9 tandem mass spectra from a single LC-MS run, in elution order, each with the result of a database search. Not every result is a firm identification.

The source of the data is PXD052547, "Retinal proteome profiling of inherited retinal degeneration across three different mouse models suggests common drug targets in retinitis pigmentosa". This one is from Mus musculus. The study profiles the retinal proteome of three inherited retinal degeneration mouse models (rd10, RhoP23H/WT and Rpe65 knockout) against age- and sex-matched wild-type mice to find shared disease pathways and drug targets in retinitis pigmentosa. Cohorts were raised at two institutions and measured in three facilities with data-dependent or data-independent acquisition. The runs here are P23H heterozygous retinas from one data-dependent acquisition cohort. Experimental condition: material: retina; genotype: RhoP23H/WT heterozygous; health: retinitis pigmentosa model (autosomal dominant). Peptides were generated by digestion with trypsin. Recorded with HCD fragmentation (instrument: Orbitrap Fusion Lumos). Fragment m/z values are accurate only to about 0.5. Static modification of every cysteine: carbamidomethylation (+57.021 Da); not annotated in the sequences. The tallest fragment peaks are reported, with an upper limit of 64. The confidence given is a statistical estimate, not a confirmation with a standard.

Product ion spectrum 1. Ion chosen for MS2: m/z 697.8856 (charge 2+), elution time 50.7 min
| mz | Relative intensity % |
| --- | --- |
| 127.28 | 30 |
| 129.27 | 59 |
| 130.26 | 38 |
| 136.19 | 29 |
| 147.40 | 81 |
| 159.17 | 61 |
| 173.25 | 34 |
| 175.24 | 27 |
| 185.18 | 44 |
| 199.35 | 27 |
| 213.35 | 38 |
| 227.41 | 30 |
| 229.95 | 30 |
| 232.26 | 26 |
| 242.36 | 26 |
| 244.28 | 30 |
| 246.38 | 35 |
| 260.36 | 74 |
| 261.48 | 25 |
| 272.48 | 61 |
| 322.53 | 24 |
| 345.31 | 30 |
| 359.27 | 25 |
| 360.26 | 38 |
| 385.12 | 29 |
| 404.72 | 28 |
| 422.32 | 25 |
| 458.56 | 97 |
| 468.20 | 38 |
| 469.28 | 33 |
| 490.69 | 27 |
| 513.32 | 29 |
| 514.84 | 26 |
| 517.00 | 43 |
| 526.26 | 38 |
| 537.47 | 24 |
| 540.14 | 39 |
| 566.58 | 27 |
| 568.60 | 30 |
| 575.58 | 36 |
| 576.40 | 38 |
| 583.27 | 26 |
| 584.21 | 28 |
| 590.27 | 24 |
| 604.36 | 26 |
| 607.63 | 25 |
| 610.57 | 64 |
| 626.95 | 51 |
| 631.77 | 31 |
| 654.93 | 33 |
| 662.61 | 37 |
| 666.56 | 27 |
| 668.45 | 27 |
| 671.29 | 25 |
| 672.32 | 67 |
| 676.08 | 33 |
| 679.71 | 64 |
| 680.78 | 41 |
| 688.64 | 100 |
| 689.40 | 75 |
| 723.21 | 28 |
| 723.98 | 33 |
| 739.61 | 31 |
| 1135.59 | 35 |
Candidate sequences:
1) AASDQHIVDVVLK [99%]
Error: +0.1 ppm | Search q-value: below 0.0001
What each peak is: {"y4": 458.56, "y1": 147.40, "y2": 260.36, "y6": 672.32, "b6": 610.57, "y1-H2O": 129.27, "y11^2": 626.95, "y9^2": 526.26, "y12^2": 662.61, "b11": 1135.59, "b4": 345.31, "y2-H2O": 242.36, "y3": 359.27}

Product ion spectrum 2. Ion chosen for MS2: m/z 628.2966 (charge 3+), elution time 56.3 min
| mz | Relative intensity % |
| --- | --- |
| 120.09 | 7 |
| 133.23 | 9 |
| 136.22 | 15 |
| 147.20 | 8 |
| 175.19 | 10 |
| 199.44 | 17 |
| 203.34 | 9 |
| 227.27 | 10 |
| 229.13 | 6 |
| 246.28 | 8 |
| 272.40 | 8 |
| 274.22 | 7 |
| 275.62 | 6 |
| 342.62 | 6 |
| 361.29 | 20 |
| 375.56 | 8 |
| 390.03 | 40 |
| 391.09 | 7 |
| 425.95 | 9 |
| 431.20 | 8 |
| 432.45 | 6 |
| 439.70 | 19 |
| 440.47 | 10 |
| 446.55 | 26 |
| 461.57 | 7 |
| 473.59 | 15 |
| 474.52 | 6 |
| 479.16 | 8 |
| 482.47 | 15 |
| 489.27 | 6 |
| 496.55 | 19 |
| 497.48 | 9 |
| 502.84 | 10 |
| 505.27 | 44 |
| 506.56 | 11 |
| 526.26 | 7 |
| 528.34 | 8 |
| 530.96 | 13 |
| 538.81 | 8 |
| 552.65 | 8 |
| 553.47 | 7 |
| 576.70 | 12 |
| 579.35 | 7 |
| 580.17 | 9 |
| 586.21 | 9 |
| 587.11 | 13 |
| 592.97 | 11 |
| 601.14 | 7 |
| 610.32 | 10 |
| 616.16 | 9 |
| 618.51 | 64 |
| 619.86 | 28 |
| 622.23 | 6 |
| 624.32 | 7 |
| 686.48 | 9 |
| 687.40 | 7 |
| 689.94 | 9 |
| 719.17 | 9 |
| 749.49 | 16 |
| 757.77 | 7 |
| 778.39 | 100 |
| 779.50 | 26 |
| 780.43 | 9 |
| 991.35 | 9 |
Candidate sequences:
1) ADRDQYELLCLDNTR isolated at M+1 [90%]
What each peak is: {"y6": 778.39, "y5": 618.51, "y4": 505.27, "y3 or y6^2": 390.03, "y7^2": 446.55, "y6 M+1": 779.50, "b8^2": 496.55, "b7^2": 439.70, "b6": 749.49, "immonium Y": 136.22, "y8^2": 502.84, "y1": 175.19, "b8": 991.35, "b5": 586.21, "b6^2": 375.56, "p-H2O^3": 622.23}

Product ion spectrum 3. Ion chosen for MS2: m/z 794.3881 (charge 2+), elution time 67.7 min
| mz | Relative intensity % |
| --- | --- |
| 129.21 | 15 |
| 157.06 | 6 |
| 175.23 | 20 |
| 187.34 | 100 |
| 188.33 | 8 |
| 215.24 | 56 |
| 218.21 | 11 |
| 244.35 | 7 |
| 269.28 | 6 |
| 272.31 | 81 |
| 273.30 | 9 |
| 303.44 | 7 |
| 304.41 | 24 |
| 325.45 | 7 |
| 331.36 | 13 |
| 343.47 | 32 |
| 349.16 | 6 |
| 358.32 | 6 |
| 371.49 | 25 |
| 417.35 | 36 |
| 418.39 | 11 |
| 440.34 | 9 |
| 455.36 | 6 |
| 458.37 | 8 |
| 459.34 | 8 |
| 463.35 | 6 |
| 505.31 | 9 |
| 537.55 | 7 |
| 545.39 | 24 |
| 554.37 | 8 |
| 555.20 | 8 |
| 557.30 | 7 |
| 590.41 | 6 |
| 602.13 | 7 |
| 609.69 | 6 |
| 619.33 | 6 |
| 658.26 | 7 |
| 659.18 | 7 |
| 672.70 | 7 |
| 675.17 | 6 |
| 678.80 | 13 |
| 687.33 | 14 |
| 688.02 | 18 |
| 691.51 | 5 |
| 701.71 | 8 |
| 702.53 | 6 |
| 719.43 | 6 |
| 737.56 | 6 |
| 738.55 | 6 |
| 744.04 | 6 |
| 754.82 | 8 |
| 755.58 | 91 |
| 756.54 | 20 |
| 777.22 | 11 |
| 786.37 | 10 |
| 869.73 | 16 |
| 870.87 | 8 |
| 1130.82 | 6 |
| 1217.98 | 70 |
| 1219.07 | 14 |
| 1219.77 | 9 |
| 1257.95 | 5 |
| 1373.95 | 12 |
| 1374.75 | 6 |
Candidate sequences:
1) CGIQMYYELGVVR [90%]
Error: +2.0 ppm | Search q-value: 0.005
What each peak is: {"y1": 175.23, "b3": 331.36, "b2": 218.21, "p-NH3^2": 786.37, "y6": 672.70, "a3": 303.44, "b5": 590.41}

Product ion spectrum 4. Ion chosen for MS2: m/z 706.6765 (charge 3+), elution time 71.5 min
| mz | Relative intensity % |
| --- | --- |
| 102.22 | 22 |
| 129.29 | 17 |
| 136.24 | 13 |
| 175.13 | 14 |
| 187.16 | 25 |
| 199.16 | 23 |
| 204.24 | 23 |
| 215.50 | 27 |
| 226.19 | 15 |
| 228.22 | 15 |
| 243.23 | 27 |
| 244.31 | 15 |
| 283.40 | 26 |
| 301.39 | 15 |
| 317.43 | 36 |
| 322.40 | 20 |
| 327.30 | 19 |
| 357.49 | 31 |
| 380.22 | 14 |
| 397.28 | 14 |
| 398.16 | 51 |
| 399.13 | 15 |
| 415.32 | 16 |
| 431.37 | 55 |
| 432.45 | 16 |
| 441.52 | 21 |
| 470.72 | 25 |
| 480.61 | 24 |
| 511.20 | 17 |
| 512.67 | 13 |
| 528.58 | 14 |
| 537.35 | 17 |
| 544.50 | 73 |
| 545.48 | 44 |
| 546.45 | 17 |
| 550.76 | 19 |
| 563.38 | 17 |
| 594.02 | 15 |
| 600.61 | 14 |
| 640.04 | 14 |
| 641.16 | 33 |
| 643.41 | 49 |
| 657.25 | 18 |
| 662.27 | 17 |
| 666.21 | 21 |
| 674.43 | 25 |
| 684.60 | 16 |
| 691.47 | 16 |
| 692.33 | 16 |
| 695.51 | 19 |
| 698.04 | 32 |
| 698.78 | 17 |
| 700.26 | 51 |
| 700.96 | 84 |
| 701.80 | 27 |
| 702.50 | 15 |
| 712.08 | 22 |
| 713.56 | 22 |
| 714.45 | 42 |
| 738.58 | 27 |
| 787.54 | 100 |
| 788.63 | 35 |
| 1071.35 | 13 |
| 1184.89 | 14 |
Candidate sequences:
1) VSCEASGDADPLQSLSAGVVR [65%]
What each peak is: {"p-H2O^3": 700.96, "y14^2": 714.45, "b2": 187.16, "b13^2": 666.21, "y13^2 or b13-H2O^2": 657.25, "b7": 691.47, "y1": 175.13}

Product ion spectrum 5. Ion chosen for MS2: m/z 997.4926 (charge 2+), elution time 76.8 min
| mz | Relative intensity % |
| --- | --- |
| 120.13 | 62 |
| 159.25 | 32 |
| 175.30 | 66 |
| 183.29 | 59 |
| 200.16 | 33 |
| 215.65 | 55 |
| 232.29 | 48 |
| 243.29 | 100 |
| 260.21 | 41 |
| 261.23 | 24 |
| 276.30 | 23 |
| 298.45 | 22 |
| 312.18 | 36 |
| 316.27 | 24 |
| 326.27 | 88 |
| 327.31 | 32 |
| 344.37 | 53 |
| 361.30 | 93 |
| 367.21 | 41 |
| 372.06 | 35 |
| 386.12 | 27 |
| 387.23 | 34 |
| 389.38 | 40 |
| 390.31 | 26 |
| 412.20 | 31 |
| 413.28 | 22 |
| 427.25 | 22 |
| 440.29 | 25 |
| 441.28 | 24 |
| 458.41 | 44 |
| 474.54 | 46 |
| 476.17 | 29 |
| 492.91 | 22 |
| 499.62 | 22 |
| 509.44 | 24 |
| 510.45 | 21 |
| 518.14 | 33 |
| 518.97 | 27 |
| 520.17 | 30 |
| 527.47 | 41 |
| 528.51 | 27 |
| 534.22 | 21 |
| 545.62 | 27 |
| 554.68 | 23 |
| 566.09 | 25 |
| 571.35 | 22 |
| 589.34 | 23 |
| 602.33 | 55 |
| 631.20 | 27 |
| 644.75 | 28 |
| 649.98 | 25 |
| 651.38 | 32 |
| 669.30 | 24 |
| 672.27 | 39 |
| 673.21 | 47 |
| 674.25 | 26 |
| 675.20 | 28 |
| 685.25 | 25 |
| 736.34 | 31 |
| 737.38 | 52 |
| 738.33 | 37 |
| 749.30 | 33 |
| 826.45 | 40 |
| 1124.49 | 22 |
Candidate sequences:
1) LETPLDNSVEFM[+15.9949]QIWR [99%]
Error: +4.6 ppm | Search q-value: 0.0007
What each peak is: {"b2": 243.29, "y2": 361.30, "b3-H2O": 326.27, "y1": 175.30, "immonium F": 120.13, "b3": 344.37, "y3": 474.54, "b6-H2O": 651.38, "immonium W": 159.25, "a3": 316.27}

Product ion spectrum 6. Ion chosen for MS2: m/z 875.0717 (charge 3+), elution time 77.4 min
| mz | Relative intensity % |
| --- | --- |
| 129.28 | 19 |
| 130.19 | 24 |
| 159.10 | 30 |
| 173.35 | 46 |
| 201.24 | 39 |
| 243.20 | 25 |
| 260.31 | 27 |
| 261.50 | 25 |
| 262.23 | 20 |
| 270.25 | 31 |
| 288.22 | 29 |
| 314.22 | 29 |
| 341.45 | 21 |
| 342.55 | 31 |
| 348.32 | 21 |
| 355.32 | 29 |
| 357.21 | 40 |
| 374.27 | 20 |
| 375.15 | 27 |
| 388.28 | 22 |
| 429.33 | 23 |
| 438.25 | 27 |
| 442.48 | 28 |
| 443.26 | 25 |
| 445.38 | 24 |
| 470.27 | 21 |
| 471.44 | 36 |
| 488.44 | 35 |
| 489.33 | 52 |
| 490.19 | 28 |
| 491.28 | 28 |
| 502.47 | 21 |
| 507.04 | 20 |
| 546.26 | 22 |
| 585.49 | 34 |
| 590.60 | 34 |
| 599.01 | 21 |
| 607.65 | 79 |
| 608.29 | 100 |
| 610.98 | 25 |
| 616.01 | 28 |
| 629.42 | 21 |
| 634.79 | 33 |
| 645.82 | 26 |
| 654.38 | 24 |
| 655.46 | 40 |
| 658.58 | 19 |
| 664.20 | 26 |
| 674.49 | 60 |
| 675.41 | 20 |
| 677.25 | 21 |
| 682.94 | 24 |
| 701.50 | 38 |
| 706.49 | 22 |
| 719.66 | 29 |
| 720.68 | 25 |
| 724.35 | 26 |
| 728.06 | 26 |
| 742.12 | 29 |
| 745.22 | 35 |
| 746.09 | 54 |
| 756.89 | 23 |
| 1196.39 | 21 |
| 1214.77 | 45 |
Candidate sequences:
1) SLSMCNLIMEETPDSGLAEEIQR [90%]
Error: -1.6 ppm | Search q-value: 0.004
What each peak is: {"y11^2": 608.29, "y5": 674.49, "a2": 173.35, "y11": 1214.77, "b2": 201.24, "b13-H2O^2": 745.22, "b3-H2O": 270.25, "b3": 288.22, "a3": 260.31, "y11-H2O^2": 599.01, "y5 M+1": 675.41, "y12^2": 658.58}

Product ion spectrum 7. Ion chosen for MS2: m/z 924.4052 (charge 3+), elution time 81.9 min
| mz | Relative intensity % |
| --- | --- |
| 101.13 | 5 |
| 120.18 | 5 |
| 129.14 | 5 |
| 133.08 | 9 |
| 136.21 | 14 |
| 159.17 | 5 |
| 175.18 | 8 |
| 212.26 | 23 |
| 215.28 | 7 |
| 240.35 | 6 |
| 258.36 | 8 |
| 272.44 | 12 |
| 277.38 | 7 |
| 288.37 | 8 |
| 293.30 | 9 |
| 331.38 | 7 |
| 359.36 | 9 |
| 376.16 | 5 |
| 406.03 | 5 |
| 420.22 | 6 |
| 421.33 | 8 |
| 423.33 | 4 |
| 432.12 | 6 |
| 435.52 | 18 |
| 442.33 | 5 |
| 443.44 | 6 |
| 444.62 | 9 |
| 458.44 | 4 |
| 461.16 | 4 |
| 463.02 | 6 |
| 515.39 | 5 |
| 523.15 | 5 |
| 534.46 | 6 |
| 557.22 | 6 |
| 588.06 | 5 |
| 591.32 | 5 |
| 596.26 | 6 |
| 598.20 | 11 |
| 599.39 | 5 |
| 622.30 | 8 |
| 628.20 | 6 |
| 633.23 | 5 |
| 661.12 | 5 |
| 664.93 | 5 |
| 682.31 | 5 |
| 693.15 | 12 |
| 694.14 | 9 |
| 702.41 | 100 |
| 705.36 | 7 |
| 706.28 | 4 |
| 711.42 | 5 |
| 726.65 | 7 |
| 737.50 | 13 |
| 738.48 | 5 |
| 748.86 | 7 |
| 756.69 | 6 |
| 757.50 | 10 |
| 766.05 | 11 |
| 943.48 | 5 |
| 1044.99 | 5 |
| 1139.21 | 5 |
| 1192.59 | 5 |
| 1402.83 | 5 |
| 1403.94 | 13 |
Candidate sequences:
1) VDSGCWMLYEQPNFTGCQYFLR [99%]
Error: -1.5 ppm | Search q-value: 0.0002
What each peak is: {"y3": 435.52, "immonium Y": 136.21, "y11-H2O^2": 693.15, "y4": 598.20, "y12^2": 766.05, "b4": 359.36, "y1": 175.18, "y2": 288.37, "b2": 215.28, "b6": 705.36, "y5": 726.65, "y4 M+1": 599.39, "immonium W": 159.17, "immonium F": 120.18, "y11": 1402.83, "y8^2": 523.15}

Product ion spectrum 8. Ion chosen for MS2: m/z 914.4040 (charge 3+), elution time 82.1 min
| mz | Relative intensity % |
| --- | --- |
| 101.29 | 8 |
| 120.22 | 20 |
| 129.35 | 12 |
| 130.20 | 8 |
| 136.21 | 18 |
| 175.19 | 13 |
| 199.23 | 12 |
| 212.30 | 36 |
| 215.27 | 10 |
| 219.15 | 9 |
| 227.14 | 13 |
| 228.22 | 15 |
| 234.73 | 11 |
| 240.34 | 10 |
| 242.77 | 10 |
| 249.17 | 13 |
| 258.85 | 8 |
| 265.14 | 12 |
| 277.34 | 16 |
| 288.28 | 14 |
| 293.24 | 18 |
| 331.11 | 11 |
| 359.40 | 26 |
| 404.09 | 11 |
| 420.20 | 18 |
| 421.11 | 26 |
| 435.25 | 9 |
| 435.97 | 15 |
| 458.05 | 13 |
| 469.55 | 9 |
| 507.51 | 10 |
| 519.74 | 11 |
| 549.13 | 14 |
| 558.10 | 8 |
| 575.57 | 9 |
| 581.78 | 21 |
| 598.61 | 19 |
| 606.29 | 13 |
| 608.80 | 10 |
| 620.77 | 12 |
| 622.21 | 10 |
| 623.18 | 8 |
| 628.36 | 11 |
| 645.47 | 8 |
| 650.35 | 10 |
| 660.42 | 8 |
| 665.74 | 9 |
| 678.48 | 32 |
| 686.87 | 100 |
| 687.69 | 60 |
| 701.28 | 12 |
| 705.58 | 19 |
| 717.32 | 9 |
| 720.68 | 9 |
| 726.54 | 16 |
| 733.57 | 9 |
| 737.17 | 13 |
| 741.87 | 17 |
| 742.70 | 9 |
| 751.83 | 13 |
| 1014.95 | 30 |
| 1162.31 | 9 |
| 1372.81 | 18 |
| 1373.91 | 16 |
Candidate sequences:
1) VDSGCWMLYEQPNFAGCQYFLR [99%]
Error: +1.1 ppm | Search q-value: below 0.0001
What each peak is: {"y11^2": 686.87, "b4": 359.40, "immonium F": 120.22, "b6": 705.58, "y4": 598.61, "immonium Y": 136.21, "y11": 1372.81, "y5": 726.54, "y11 M+1": 1373.91, "y2": 288.28, "y1": 175.19, "b2": 215.27, "y3": 435.25}

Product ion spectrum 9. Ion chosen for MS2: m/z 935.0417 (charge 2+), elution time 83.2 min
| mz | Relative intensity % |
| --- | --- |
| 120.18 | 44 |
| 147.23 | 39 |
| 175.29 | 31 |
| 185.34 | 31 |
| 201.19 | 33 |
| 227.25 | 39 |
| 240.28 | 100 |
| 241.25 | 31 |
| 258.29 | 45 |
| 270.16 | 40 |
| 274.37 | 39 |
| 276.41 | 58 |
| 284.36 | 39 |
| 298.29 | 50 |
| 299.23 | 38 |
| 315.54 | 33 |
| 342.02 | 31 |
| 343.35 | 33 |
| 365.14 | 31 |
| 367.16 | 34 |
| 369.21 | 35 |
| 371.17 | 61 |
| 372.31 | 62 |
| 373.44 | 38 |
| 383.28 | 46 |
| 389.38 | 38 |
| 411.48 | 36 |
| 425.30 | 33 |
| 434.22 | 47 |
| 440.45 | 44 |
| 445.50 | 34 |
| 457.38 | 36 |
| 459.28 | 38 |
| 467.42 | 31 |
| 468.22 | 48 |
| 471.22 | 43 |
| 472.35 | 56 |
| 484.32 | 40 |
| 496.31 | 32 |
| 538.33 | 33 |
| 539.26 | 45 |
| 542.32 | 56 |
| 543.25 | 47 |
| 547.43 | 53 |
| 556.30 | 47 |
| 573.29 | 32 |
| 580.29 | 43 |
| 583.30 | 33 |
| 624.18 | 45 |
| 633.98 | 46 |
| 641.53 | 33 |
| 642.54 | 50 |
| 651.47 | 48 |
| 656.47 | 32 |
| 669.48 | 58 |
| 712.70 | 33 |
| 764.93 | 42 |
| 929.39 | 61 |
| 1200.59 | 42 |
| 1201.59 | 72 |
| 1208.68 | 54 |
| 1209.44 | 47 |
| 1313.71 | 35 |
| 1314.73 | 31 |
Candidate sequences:
1) ASVLGQLASLPGLDLSSLK [90%]
Error: +3.7 ppm | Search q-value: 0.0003
What each peak is: {"y9": 929.39, "b4": 371.17, "b7": 669.48, "y5": 547.43, "b7-H2O": 651.47, "y4": 434.22, "b6": 556.30, "b3": 258.29, "b6-NH3": 539.26, "y12": 1200.59, "y1": 147.23, "y13": 1313.71, "b6-H2O": 538.33, "y13 M+1": 1314.73}